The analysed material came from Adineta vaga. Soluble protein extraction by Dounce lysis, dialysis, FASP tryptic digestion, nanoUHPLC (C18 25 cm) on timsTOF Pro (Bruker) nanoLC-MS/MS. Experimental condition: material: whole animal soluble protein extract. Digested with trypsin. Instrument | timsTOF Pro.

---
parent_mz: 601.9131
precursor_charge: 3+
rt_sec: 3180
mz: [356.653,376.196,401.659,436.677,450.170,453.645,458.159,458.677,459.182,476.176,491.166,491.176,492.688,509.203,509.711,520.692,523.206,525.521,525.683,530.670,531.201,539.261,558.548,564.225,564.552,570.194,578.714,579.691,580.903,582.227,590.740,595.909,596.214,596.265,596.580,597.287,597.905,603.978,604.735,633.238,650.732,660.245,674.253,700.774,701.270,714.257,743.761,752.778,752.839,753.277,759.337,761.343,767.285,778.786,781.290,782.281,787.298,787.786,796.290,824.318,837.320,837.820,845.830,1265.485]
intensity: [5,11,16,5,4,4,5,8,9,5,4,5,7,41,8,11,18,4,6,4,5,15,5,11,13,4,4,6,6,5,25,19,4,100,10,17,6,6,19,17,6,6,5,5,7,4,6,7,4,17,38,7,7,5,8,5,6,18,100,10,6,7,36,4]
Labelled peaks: 376.196 y(3) +SNR, 539.261 y(4) +Y, 752.778 y(11) 2+, 796.290 y(12) 2+ +S, 531.201 y(12) 3+, 845.830 y(13) 2+ +V, 564.225 y(13) 3+, 1265.485 b(10), 650.732 y(10)-H2O 2+, 787.298 y(12)-H2O 2+, 787.786 y(12)-NH3 2+, 837.320 y(13)-NH3 2+, 595.909 precursor-H2O 3+, 837.820 y(13)-NH3 2+ 13C
Potential peptides:
* LVSWYDNEYGYSNR with a calcium ion in place of two protons (+37.947 Da) (unlocalised) - uncertain
Neutral mass: 1802.717 Da